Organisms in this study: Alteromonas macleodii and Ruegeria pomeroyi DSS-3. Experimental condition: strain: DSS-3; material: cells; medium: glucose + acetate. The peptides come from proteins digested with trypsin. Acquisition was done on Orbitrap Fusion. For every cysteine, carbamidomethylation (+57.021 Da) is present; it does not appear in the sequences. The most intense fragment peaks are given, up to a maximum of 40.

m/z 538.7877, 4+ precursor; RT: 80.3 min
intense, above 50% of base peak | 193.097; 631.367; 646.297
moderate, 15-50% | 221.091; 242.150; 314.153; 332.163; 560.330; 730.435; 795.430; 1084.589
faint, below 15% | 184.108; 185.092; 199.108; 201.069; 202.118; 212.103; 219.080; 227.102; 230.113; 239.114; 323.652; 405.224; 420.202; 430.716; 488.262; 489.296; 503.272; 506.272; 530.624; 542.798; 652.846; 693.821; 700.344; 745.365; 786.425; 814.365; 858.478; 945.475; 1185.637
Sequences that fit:
* GYIQTPGIHTPEQVAAWRK, probability 99%
Mods: none | Molecular formula: C98H150N28O27 | Calculated monoisotopic mass: 2151.1225 Da | Matched intensity: 59% | Bond coverage: 8 of 18 | Protein: NADH-dependent flavin oxidoreductase, Oye family (SPO2615, Q5LQ81) | Residues: 67-85 | Species: Ruegeria pomeroyi | Measured neutral mass: 2151.122 Da | Residues the ladder does not order: G1-Y2, I3-T5, P6-H9, P11-Q13, W17-K19
Ions assigned:
a2	193.097
TP internal	199.108
QT-CO internal	202.118
QT-H2O internal	212.103
b2	221.091
PE internal	227.102
QT internal	230.113
HT internal	239.114
IQ internal	242.150
PGIH internal	405.224
y3	489.296
PGIHT internal	506.272
y14^3	530.624
y9^2	542.798
y4	560.330
y5	631.367
y11-H2O^2	652.846
y6	730.435
y14-H2O^2	786.425
y14^2	795.430
y9	1084.589
y10	1185.637